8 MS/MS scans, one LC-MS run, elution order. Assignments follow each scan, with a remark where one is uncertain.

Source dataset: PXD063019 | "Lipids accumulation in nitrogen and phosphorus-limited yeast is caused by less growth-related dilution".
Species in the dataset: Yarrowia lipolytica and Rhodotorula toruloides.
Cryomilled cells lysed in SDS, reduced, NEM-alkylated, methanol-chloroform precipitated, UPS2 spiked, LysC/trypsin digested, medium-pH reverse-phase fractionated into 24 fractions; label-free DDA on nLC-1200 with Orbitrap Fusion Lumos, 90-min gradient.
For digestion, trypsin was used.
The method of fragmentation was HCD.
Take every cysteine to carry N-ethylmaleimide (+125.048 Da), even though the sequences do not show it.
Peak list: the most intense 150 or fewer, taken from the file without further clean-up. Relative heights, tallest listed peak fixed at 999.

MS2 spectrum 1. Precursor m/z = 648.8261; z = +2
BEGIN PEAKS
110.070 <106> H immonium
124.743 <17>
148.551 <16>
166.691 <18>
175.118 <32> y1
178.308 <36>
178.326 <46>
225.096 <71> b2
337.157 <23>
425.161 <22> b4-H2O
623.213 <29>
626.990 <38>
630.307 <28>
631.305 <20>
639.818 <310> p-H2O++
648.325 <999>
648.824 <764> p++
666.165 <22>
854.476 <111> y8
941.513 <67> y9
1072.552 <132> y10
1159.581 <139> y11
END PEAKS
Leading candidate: HSMSPQGLNAVR
Estimated probability: 90%

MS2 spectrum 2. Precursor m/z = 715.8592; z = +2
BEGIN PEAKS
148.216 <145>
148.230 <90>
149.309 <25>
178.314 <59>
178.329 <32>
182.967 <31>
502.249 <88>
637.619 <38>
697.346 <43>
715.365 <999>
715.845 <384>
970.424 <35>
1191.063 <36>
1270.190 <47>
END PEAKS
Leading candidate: unknown

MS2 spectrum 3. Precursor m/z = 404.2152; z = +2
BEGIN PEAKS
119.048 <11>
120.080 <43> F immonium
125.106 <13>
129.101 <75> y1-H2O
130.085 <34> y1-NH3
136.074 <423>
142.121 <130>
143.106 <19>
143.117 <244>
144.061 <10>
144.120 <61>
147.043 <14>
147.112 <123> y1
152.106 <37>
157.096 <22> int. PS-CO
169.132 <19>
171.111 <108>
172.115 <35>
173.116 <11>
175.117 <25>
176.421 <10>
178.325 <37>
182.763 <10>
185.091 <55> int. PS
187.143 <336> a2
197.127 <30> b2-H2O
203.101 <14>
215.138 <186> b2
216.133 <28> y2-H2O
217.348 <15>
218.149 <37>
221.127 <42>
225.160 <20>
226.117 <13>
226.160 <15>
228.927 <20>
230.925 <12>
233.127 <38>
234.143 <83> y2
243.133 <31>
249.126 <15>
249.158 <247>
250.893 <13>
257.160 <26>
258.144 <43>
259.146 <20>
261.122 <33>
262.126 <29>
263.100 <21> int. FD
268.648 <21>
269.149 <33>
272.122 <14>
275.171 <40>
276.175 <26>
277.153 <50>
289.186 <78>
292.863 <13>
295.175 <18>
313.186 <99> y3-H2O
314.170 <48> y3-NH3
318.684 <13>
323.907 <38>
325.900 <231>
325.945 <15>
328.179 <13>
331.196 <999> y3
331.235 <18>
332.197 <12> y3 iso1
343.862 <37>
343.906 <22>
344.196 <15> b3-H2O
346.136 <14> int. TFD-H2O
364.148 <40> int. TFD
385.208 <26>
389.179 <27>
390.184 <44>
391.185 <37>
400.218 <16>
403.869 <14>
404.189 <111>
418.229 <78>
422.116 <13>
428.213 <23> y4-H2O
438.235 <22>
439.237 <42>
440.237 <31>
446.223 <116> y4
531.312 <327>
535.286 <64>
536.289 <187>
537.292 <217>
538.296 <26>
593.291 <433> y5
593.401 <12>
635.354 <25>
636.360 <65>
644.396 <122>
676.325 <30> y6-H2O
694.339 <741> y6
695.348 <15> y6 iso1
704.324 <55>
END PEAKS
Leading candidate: ITFDPSK
Estimated probability: 98%

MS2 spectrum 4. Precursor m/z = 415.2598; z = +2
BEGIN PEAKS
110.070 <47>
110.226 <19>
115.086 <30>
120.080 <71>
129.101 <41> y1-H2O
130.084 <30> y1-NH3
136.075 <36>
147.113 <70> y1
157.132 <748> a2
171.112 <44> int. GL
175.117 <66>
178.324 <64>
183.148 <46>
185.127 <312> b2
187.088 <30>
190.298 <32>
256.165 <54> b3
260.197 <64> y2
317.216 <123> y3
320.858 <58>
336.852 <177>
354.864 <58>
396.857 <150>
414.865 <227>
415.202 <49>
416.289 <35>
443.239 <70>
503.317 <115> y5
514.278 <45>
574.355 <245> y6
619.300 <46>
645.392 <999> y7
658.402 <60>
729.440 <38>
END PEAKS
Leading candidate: ALAASVGLK
Estimated probability: 90%

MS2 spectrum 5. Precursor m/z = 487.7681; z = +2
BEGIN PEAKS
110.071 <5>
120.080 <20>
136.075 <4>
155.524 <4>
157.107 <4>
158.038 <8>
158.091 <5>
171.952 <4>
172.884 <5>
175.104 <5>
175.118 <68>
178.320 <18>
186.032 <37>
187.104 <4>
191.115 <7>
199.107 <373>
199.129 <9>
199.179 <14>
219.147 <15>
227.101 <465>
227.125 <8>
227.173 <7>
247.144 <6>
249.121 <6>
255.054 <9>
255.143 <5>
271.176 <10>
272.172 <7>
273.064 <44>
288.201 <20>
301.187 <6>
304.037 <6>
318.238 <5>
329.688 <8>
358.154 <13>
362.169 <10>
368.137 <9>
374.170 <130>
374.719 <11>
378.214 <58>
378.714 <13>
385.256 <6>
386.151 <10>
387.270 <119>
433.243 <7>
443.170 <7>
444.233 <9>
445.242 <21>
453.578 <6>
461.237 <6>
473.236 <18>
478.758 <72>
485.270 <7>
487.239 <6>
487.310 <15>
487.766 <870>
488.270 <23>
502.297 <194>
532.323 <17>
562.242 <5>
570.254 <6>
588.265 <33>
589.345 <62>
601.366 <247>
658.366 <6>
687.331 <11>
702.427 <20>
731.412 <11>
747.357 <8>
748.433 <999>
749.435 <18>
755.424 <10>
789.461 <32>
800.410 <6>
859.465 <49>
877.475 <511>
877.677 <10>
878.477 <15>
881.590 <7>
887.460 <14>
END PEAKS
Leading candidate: unknown

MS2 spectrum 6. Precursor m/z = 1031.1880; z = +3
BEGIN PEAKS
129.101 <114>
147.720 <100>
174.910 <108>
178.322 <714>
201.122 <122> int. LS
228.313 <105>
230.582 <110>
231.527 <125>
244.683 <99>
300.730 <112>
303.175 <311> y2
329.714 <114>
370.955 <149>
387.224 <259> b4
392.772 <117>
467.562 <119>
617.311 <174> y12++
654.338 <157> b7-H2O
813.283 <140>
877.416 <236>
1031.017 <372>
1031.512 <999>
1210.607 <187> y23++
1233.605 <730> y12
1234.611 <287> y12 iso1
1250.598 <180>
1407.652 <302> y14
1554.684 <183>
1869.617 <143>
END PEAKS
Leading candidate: SVLSPSTPSLAQQQLFSSPSTASTSAIDQR
Estimated probability: 60%

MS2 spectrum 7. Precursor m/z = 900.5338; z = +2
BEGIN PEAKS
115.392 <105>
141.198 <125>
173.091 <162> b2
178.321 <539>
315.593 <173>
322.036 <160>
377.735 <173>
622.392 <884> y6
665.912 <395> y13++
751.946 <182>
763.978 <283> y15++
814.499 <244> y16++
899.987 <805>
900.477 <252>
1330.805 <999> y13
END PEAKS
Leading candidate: TATPVPNGTIILPPPAIK
Estimated probability: 60%

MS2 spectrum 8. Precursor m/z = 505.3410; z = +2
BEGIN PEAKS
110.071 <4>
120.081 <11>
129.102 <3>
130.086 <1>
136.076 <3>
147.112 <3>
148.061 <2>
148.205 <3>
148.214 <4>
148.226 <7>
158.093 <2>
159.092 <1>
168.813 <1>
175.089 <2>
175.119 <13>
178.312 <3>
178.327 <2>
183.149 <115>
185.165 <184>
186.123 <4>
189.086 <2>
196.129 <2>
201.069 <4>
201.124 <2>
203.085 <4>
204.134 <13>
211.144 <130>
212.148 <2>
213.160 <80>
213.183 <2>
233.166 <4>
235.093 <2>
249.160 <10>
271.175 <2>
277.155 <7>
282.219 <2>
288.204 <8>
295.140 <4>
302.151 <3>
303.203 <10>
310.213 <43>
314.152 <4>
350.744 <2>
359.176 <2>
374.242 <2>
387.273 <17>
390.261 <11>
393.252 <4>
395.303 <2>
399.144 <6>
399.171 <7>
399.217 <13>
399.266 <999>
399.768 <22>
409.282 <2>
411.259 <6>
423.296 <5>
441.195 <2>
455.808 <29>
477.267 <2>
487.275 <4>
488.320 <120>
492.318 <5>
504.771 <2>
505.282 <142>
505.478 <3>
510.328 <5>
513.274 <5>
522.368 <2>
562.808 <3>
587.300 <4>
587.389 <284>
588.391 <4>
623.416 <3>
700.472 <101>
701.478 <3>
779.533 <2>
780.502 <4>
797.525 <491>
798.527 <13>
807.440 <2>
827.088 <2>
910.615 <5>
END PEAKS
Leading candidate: unidentified